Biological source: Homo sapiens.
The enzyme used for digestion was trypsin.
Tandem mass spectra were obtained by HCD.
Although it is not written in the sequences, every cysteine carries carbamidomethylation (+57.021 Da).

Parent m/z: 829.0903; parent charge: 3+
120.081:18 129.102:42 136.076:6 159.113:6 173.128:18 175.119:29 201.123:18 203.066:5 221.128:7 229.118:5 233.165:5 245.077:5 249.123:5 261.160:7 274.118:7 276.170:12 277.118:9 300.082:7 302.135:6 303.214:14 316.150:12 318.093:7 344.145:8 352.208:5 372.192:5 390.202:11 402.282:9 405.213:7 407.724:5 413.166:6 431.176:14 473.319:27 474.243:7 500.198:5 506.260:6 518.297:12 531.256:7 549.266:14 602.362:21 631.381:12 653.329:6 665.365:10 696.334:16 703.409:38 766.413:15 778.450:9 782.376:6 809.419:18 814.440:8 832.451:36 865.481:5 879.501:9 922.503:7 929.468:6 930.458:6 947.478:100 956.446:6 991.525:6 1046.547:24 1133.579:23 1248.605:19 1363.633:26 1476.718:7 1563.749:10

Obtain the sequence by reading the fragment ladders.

Precursor m/z = 829.0903, charge = 3+, neutral mass = 2484.249 Da.

y series from the C-terminal end, starting value H2O + H+ (19.018):
y1 175.119: +156.101 = R
y2 303.214: +128.095 = K
y3 402.282: +99.068 = V
y4 473.319: +71.037 = A
y5 602.362: +129.043 = E
y6 703.409: +101.047 = T
y7 832.451: +129.042 = E
y8 947.478: +115.027 = D
y9 1046.547: +99.069 = V
y10 1133.579: +87.032 = S
y11 1248.605: +115.026 = D
y12 1363.633: +115.028 = D
y13 1476.718: +113.085 = L/I
y14 1563.749: +87.031 = S
What is left from the last y ion to MH+: 921.51 = a stretch that the mass alone does not identify

b-ion series, N-terminus onward, starting at 1.007 (a proton):
b? 549.266: +548.259 = a stretch that the mass alone does not identify
b? 696.334: +147.068 = F
b? 809.419: +113.085 = L/I
b? 922.503: +113.084 = L/I

These singly charged ions give only part of the sequence: [gap 548.259]FLLSLDDSVDETEAVKR. L stands for leucine or isoleucine, which have the same mass.

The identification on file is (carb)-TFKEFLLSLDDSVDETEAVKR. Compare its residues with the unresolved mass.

(carb)-TFKE accounts for the 548.259 gap (calc. 548.259).
Whole peptide: calculated 2484.238 Da, measured 2484.249.

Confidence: very strong, 99%
Peak labels: {"y_1": 175.119, "y_2": 303.214, "y_3": 402.282, "y_4": 473.319, "y_5": 602.362, "y_6": 703.409, "y_6++": 352.208, "y_7": 832.451, "y_8": 947.478, "y_8++": 474.243, "y_9": 1046.547, "y_10": 1133.579, "y_11": 1248.605, "y_12": 1363.633, "y_13": 1476.718, "y_14": 1563.749, "y_14++": 782.376, "b_4": 549.266, "b_5": 696.334, "b_6": 809.419, "b_6++": 405.213, "b_7": 922.503, "y_7-H2O": 814.440, "y_7-H2O++": 407.724, "y_8-H2O": 929.468, "y_8-NH3": 930.458, "b_2-H2O": 274.118, "b_4-H2O": 531.256, "b_8-H2O": 991.525, "int(LS-CO)": 173.128, "int(LS)": 201.123, "int(DS)": 203.066, "int(LD)": 229.118, "int(FL-CO)": 233.165, "int(DE)": 245.077, "int(EF-CO)": 249.123, "int(FL)": 261.160, "int(FK)": 276.170, "int(EF)": 277.118, "int(DDS-H2O)": 300.082, "int(DSV)": 302.135, "int(SLD)": 316.150, "int(DDS)": 318.093, "int(LDD)": 344.145, "int(EFL-H2O)": 372.192, "int(EFL)": 390.202, "int(SLDD)": 431.176, "int(KEFL)": 518.297, "F immonium": 120.081}